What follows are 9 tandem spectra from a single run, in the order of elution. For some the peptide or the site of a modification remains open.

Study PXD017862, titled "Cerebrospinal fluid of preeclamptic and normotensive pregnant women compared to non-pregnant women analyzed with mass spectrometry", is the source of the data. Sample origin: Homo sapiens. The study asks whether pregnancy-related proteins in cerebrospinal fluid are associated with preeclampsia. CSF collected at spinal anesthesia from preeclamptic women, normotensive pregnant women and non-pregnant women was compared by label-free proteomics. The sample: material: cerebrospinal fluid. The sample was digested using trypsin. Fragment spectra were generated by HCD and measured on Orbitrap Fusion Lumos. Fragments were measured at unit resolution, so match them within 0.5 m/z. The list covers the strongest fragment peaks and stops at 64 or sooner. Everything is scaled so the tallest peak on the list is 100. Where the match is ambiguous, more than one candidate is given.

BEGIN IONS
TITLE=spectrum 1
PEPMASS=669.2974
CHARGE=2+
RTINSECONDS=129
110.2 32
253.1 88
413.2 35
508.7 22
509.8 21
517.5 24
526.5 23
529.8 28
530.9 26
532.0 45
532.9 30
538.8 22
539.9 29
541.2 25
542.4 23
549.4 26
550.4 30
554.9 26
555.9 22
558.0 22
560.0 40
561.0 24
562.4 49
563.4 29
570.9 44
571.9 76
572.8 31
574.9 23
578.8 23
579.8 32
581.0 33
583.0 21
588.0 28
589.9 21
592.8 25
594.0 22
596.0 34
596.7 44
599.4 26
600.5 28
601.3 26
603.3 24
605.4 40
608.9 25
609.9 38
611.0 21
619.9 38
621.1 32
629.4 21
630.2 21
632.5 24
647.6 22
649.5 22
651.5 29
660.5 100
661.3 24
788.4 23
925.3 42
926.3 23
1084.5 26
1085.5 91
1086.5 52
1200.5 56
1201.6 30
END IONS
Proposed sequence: HDSGYEVHHQ[Deamidated]K, probability 90%
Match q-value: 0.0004 | Taxon: Homo sapiens
Labelled peaks: 253.1 (b2); 413.2 (y3); 550.4 (y4); 660.5 (precursor-H2O++); 788.4 (b7); 925.3 (b8); 926.3 (b8 isotope); 1085.5 (y9); 1086.5 (y9 isotope); 1200.5 (y10); 1201.6 (y10 isotope)

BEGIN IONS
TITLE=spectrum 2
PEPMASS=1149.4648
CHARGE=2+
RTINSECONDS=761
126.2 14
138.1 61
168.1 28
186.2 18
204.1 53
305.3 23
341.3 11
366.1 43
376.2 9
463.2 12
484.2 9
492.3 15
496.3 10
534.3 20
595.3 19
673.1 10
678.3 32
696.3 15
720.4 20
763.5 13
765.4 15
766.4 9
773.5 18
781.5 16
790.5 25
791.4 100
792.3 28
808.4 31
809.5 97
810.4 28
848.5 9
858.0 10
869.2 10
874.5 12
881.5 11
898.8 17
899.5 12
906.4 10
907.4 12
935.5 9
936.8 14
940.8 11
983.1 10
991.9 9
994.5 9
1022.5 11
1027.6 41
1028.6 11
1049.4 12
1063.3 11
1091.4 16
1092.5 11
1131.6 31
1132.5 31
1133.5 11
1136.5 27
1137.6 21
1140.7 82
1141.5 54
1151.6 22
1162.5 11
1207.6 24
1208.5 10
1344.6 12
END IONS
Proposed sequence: EDAGEYEC[Carbamidomethyl]HASNSQGQ[Deamidated]ASASAK, probability 90% / EDAGEYEC[Carbamidomethyl]HASNSQ[Deamidated]GQASASAK, probability 5%
These differ only in where the modification sits.
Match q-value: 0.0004 | Taxon: Homo sapiens
Labelled peaks (first sequence): 305.3 (y3); 376.2 (y4); 463.2 (y5); 484.2 (b5-H2O); 534.3 (y6); 720.4 (y8); 808.4 (y16-H2O++); 848.5 (y9); 898.8 (y17++); 935.5 (y10); 991.9 (y19++); 1027.6 (y20++); 1049.4 (y11); 1091.4 (b9); 1092.5 (b9 isotope); 1136.5 (y12); 1137.6 (y12 isotope); 1140.7 (precursor-H2O++); 1162.5 (b10); 1207.6 (y13); 1208.5 (y13 isotope); 1344.6 (y14)

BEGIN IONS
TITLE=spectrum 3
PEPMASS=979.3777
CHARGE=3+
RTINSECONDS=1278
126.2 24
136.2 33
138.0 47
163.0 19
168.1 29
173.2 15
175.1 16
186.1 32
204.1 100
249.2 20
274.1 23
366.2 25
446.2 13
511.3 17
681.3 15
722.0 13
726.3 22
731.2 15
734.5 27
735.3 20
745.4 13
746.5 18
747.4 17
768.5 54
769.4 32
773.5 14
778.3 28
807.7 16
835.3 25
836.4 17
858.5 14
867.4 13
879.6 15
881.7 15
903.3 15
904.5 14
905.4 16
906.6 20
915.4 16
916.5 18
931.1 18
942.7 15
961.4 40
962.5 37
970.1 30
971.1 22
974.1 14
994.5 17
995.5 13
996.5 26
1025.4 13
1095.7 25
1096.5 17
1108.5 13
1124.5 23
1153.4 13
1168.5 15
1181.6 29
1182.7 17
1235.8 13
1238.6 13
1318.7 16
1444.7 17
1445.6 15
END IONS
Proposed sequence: GSYGSGGSSYGSGGGSYGSGGGGGGHGSYGSGSSSG, probability 60% / another sequence or form, probability 40%
Labelled peaks: 136.2 (immonium Y); 163.0 (y2); 835.3 (b20++); 879.6 (y22-H2O++); 903.3 (b10); 1153.4 (y14)

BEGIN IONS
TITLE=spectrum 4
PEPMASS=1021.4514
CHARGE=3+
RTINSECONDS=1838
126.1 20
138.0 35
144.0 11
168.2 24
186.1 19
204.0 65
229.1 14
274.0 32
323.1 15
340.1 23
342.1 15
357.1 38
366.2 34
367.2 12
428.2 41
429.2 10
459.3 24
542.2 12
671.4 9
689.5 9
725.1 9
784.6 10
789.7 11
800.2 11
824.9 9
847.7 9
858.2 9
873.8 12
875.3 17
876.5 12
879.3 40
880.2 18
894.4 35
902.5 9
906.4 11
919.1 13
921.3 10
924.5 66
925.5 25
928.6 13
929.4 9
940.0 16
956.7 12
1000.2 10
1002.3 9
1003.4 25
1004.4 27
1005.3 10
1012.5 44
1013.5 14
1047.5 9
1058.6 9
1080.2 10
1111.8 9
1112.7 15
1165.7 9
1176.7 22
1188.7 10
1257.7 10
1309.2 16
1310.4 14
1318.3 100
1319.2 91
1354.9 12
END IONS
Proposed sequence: NNQAPGEEEEEEEEATNTHPPASLPSQK, probability 90%
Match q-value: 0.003 | Taxon: Homo sapiens
Labelled peaks: 138.0 (y2++); 229.1 (b2); 340.1 (b3-NH3); 357.1 (b3); 428.2 (b4); 429.2 (b4 isotope); 459.3 (y4); 689.5 (y13++); 725.1 (y14++); 789.7 (y15++); 879.3 (y24+++); 924.5 (y9); 925.5 (y9 isotope); 1047.5 (y19++); 1176.7 (y21++); 1318.3 (y24++)

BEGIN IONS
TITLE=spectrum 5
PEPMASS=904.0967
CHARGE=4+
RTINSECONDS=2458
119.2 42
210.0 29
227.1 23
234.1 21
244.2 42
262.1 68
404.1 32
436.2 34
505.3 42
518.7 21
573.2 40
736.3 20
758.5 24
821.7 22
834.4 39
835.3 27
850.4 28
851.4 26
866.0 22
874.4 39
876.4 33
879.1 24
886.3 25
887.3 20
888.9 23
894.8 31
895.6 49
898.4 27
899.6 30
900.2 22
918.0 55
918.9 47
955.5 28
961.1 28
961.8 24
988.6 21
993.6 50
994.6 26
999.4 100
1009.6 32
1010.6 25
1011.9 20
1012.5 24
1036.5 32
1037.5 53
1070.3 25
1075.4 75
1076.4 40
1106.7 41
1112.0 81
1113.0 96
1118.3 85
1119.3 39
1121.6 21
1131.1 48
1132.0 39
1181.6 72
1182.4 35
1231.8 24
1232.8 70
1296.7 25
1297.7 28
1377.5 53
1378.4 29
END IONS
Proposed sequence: TC[Carbamidomethyl]QDINEC[Carbamidomethyl]ETTN[Deamidated]EC[Carbamidomethyl]REDEMC[Carbamidomethyl]WNYHGGFR as its M+1 isotope, probability 45% / TC[Carbamidomethyl]QDINEC[Carbamidomethyl]ETTNEC[Carbamidomethyl]REDEMC[Carbamidomethyl]WN[Deamidated]YHGGFR as its M+1 isotope, probability 40% / another sequence or form, probability 15%
Taxon: Homo sapiens
Labelled peaks (first sequence): 234.1 (a2); 262.1 (b2); 436.2 (y4); 505.3 (b4); 518.7 (y8++); 573.2 (y5); 736.3 (y6); 821.7 (y19+++); 850.4 (y7); 879.1 (b14++); 899.6 (precursor-H2O++++); 918.0 (y21+++); 961.1 (y22+++); 999.4 (y23+++); 1012.5 (b16-H2O++); 1036.5 (y8); 1070.3 (b17-H2O++ or b17-NH3++); 1075.4 (y25+++); 1131.1 (y17++); 1181.6 (y18++); 1231.8 (y19++); 1296.7 (y20++)

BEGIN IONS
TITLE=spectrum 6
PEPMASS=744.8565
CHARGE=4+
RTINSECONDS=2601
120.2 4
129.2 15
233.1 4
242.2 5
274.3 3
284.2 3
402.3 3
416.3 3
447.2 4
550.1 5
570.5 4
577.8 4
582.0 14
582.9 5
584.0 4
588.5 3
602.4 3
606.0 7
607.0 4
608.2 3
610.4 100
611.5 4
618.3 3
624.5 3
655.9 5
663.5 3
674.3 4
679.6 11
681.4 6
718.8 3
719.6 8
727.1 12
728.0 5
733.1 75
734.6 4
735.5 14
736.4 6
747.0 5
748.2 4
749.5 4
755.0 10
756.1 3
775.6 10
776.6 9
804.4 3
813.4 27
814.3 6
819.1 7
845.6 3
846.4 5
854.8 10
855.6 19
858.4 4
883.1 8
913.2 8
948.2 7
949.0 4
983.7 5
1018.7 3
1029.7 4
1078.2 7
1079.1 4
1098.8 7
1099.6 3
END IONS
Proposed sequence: FLC[Carbamidomethyl]TGGVSPYADPN[Deamidated]TC[Carbamidomethyl]RGDSGGPLIVHK, probability 30% / FLC[Carbamidomethyl]TGGVSPYADPNTC[Carbamidomethyl]R[Deamidated]GDSGGPLIVHK, probability 10% / another sequence or form, probability 60%
These differ only in where the modification sits.
Labelled peaks (first sequence): 129.2 (y1-H2O); 233.1 (a2); 284.2 (y2); 735.5 (b7); 736.4 (b7 isotope); 804.4 (b8-H2O); 813.4 (y24-H2O+++ or y24-NH3+++); 854.8 (y16++); 948.2 (y18++); 1029.7 (y19++); 1078.2 (y20++)

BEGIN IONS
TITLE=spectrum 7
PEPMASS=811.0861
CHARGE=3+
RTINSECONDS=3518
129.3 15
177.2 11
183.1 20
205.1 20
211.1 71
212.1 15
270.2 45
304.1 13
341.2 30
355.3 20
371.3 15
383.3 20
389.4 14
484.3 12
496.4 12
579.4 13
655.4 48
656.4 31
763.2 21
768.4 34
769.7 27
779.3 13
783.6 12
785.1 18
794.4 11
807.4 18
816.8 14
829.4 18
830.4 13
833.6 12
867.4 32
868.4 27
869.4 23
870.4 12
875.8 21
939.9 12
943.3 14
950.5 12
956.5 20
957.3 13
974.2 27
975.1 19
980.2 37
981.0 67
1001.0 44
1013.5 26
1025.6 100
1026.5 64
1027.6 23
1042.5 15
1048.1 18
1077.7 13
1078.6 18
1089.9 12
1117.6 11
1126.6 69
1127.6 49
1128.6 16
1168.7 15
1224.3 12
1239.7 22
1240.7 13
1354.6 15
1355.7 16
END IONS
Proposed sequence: EKIDPLEVEEGDPIVLPCNPPK, probability 90%
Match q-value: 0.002 | Taxon: Homo sapiens
Labelled peaks: 341.2 (y3); 371.3 (b3); 655.4 (y6); 768.4 (y7); 807.4 (b7-H2O); 867.4 (y8); 980.2 (b18-H2O++ or y9); 1025.6 (a9); 1077.7 (y10); 1239.7 (b11); 1240.7 (b11 isotope); 1354.6 (b12)

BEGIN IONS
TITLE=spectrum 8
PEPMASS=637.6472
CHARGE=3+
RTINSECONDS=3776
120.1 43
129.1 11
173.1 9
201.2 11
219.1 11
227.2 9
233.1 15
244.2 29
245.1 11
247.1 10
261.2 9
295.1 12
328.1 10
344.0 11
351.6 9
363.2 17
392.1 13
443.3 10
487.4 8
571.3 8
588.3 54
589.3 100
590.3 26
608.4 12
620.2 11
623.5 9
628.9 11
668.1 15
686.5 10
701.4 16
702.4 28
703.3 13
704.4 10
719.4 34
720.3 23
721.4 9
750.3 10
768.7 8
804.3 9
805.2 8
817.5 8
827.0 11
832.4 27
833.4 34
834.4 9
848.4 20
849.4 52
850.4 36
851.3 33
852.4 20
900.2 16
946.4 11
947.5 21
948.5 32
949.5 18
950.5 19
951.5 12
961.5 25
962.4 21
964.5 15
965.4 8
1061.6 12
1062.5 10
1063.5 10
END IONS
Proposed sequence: AQ[Deamidated]GFTEDTIVFLPQTDK, probability 70% / AQGFTEDTIVFLPQ[Deamidated]TDK, probability 15% / another sequence or form, probability 15%
These differ only in where the modification sits.
Taxon: Homo sapiens
Labelled peaks (first sequence): 120.1 (immonium F); 129.1 (y1-H2O); 173.1 (a2); 201.2 (b2); 363.2 (y3); 588.3 (y5); 701.4 (y6); 750.3 (b7); 848.4 (y7); 946.4 (b9-H2O); 947.5 (y8); 964.5 (b9); 965.4 (b9 isotope)

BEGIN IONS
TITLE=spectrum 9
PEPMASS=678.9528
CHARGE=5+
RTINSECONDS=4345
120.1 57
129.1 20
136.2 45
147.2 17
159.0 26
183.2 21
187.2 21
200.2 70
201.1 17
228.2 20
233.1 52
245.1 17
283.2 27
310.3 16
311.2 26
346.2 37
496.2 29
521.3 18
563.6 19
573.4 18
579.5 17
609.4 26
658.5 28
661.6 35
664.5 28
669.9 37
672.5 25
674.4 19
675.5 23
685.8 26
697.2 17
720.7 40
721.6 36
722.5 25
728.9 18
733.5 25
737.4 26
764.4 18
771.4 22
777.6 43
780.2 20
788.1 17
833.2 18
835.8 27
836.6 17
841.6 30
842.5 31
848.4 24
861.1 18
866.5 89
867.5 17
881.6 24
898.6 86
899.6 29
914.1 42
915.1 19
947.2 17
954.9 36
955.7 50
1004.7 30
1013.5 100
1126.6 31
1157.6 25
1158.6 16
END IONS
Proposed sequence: NLFYLPHGLSIDKDGNYWVTDVALHQVFK as its M+1 isotope, probability 75% / NLFYLPHGLSIDKDGN[Deamidated]YWVTDVALHQVFK, probability 5% / another sequence or form, probability 20%
A deamidated peptide is hard to tell from a heavier isotope of the unmodified one.
Labelled peaks (first sequence): 120.1 (immonium F); 129.1 (y1-H2O); 136.2 (immonium Y); 147.2 (y1); 159.0 (immonium W); 200.2 (a2); 228.2 (b2); 521.3 (y4); 579.5 (y10++); 658.5 (y5); 675.5 (precursor-H2O^5); 685.8 (b12++); 771.4 (y6); 842.5 (y7); 881.6 (y23+++); 914.1 (y24+++); 1157.6 (y10); 1158.6 (y10 isotope)